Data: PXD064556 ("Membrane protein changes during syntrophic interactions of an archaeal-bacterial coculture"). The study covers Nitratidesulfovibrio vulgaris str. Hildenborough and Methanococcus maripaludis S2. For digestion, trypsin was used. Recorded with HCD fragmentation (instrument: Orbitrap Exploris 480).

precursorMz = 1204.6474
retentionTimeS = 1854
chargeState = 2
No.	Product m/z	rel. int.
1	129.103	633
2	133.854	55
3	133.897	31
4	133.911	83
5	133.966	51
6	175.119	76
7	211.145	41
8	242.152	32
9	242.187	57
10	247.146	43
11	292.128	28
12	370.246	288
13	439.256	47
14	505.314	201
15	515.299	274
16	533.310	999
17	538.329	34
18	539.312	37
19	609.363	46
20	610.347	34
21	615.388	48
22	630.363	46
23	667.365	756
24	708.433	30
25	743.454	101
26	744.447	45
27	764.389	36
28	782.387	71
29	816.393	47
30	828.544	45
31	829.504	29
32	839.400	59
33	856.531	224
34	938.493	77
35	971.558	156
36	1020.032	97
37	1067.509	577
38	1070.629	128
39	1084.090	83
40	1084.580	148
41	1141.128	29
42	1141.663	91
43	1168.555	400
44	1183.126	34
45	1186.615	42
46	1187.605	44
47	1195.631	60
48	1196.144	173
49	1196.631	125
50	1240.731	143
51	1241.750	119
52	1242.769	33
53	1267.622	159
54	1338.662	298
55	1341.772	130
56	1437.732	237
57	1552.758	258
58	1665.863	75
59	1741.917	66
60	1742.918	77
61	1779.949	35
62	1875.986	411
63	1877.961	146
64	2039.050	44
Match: AGIKYPLIDVAVTPMGN[Deamidated]GAGHAVR
Assignment confidence: confident
Formula: C107H174N30O31S
Theoretical neutral mass: 2407.2682 Da
Precursor error: +5.0 ppm
Share of listed intensity explained: 77%
Cleavages seen: 16 of 23
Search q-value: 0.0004
Species: Methanococcus maripaludis
Order not fixed by the main ion series: A1-I3, P14-G16, G20-V23
Peak annotations: y1+ 175.119 | int. PL 211.145 | b3+ 242.152 | int. IK 242.187 | b4+ 370.246 | int. PLID 439.256 | a5+ 505.314 | b5-H2O+ 515.299 | b5+ 533.310 | int. PLIDV 538.329 | y5+ 539.312 | int. PLIDVA 609.363 | y6+ 610.347 | b6+ 630.363 | y7+ 667.365 | b7+ 743.454 | y8+ 782.387 | b8+ 856.531 | y19++ 938.493 | b9+ 971.558 | y20++ 1020.032 | y11+ 1067.509 | b10+ 1070.629 | b11+ 1141.663 | y12+ 1168.555 | precursor-H2O++ 1195.631 | precursor-NH3++ 1196.144 | b12+ 1240.731 | y13+ 1267.622 | y14+ 1338.662 | b13+ 1341.772 | y15+ 1437.732 | y16+ 1552.758 | y17+ 1665.863 | b17+ 1741.917 | b17+ M+1 1742.918 | y19+ 1875.986 | y20+ 2039.050